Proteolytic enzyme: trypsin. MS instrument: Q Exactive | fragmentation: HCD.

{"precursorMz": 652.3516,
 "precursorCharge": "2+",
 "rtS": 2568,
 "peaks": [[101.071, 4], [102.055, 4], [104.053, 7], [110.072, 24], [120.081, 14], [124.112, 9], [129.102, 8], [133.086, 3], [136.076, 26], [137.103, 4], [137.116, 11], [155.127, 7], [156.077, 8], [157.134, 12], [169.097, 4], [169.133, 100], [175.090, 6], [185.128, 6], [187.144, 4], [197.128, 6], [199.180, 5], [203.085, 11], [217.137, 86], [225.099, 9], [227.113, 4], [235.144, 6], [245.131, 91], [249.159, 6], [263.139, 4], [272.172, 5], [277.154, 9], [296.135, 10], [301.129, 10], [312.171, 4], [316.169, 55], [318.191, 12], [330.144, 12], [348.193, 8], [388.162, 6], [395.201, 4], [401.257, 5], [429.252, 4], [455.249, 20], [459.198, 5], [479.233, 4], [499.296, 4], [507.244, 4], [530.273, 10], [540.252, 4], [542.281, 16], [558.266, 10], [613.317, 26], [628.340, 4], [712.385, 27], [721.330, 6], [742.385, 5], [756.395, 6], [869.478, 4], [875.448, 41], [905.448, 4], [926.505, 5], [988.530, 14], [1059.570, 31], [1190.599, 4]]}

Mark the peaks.
ion	m/z
y1	155.127
y2	318.191
y3	455.249
y4	542.281
y5	613.317
y6	712.385
y7	875.448
y8	988.530
y9	1059.570
y10	1190.599
b2	245.131
b3	316.169
b4	429.252
y1-H2O	137.116
a2	217.137
a4	401.257
int. AL-CO	157.134
int. MA-CO	175.090
int. AL	185.128
int. MA	203.085
int. SH	225.099
int. YV-CO	235.144
int. LY-CO	249.159
int. YV	263.139
int. LY	277.154
int. ASH	296.135
int. HY	301.129
int. ALY	348.193
int. SHY	388.162
int. VASH	395.201
int. ASHY	459.198
int. MALY	479.233
immonium M	104.053
immonium H	110.072
immonium Y	136.076

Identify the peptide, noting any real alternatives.
LMALYVASHYK(+8) - high, 99%

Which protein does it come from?
RNA cytidine acetyltransferase (NAT10, Q9H0A0), residues 529 to 539.